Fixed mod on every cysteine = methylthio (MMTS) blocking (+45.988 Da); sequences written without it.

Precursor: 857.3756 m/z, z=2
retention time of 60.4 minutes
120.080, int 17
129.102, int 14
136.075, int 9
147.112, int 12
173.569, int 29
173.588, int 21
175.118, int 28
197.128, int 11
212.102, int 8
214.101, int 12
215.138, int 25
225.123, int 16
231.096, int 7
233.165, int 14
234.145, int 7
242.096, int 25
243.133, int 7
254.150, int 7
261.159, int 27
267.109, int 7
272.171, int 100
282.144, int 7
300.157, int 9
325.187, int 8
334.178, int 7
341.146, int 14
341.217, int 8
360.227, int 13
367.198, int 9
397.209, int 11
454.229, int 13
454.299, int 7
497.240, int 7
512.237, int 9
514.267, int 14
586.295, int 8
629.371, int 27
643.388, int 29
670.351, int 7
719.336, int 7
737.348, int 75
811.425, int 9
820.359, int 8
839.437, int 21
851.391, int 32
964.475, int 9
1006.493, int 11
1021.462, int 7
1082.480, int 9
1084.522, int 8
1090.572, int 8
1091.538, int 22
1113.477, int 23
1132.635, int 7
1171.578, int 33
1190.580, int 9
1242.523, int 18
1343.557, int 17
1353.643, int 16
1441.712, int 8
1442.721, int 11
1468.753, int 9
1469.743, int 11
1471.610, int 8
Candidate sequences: {"ELGATECINPQDYSK": 0.99}
PTMs: only the fixed ones
Calculated monoisotopic mass: 1712.7386 Da
Precursor error: -1.1 ppm
Backbone bonds with an ion: 12 of 14
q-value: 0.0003
Organism: Mus musculus
Precursor neutral mass: 1712.737 Da
Peak annotations: 147.11 is y1, 234.15 is y2, 397.21 is y3, 512.24 is y4, 737.35 is y6, 851.39 is y7, 964.48 is y8, 1113.48 is y9, 1242.52 is y10, 1343.56 is y11, 1471.61 is y13, 243.13 is b2, 300.16 is b3, 129.10 is y1-H2O, 719.34 is y6-H2O, 225.12 is b2-H2O, 282.14 is b3-H2O, 454.23 is b5-H2O, 215.14 is a2, 325.19 is INP internal, 341.15 is PQD internal, 136.08 is immonium Y

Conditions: The origin of the sample is Mus musculus. Conditions of this sample: material: lacrimal gland; strain: NOR/LtJ (NOD-derived); health: Sjögren's disease model (dry eye); time: 38 weeks of age; extract: urea lysate, S-Trap tryptic digest. Digest: trypsin. Measured on Orbitrap Fusion ETD (HCD).